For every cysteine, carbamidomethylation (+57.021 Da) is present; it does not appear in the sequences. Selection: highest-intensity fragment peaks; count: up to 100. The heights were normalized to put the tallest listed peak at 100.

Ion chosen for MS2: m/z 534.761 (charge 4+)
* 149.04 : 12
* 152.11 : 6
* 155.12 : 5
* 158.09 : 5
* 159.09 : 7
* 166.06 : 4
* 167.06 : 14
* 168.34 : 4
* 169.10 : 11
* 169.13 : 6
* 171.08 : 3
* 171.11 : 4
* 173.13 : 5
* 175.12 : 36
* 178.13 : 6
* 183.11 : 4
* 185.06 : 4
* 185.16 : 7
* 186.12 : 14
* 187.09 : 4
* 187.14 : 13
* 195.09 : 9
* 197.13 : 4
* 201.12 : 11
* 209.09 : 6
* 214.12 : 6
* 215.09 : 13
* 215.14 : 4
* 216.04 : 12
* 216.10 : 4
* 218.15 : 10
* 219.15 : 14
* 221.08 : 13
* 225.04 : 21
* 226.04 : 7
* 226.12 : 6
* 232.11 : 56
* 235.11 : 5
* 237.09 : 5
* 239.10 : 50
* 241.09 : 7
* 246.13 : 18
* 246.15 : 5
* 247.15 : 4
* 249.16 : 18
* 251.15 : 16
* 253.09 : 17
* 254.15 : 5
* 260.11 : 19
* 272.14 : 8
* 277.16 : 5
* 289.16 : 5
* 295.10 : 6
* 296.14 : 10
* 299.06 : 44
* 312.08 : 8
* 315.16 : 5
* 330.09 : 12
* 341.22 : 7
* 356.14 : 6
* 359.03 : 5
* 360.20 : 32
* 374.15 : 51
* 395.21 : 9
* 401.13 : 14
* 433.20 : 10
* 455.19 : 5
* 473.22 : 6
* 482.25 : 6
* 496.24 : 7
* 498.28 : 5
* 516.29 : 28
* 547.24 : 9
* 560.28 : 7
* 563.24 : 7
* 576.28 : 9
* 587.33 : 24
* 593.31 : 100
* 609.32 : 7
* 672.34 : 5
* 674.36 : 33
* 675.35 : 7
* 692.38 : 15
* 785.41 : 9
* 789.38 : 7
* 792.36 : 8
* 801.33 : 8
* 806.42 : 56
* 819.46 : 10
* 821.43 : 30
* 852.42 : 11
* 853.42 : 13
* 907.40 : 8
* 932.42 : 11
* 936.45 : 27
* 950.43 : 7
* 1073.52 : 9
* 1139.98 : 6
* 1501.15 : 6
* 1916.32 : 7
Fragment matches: 158.09 = y1-NH3; 175.12 = y1; 187.14 = a2; 197.13 = b2-H2O; 215.14 = b2; 216.10 = int SAG; 254.15 = b3-H2O; 272.14 = y2-NH3; 289.16 = y2; 296.14 = int TGH; 360.20 = y3; 455.19 = int HETS; 516.29 = y5; 587.33 = y6; 674.36 = y7; 821.43 = y8; 932.42 = b9-H2O; 936.45 = y9; 950.43 = b9; 1073.52 = y10
Proposed sequence: LTGHHETSSIHDFSAGVANR
Posterior probability: 99%
Chemical formula: C90H138N30O31
Explained intensity: 23%
Bond coverage: 11 of 19
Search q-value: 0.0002
Protein match: Glutamine synthetase (RRG08_006191, A0AAE1DS40)
Position in protein: 299-318
Taxon: Elysia crispata

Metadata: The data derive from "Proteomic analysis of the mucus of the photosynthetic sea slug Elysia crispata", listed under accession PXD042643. The sample was sourced from Elysia crispata. The protease here was trypsin. The instrument was Q Exactive, and the fragmentation method was HCD.